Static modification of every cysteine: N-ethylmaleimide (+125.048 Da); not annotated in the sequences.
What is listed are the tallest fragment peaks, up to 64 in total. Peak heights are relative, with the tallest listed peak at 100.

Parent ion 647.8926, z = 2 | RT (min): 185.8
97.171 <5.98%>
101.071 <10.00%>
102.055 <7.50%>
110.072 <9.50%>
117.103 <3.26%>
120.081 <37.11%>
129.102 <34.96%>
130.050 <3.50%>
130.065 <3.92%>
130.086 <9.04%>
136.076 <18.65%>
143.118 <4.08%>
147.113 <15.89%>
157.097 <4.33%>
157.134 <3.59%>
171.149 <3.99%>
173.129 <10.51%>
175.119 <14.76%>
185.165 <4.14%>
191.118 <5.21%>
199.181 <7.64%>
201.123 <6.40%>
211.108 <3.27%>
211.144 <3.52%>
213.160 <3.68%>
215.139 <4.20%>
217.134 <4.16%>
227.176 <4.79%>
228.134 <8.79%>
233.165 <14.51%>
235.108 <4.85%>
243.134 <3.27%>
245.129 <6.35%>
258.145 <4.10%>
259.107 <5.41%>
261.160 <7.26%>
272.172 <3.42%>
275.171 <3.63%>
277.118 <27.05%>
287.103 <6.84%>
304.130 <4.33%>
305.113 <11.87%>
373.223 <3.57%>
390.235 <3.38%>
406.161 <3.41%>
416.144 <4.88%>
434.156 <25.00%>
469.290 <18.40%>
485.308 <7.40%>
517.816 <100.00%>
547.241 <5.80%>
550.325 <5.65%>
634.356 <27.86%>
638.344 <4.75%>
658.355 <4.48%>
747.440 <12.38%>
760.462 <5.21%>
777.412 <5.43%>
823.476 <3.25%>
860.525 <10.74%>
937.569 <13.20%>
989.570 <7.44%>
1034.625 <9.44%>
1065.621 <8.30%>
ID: IFPPELLPIQK
Assignment confidence: firm
PTMs: none
Calculated monoisotopic mass: 1293.7697 Da
Precursor neutral mass: 1293.771 Da
Stretches of unproven order: I1-F2, P4-L7, P8-I9
Peak annotations:
y9++	517.816
F immonium	120.081
y1-H2O	129.102
y8++	469.290
y1	147.113
a2	233.165
y8	937.569
Q immonium	101.071
y9	1034.625
y1-NH3	130.086
E immonium	102.055
y4	485.308
b2	261.160
internal PPELL	550.325
y2-NH3	258.145
y2	275.171

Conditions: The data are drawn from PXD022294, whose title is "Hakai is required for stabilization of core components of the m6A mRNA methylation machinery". The sample comes from Drosophila melanogaster. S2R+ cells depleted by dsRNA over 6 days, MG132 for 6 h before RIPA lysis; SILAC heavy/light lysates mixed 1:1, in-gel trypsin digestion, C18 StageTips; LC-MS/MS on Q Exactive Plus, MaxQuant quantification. The peptides come from proteins digested with trypsin. The instrument was Q Exactive Plus, and the fragmentation method was HCD.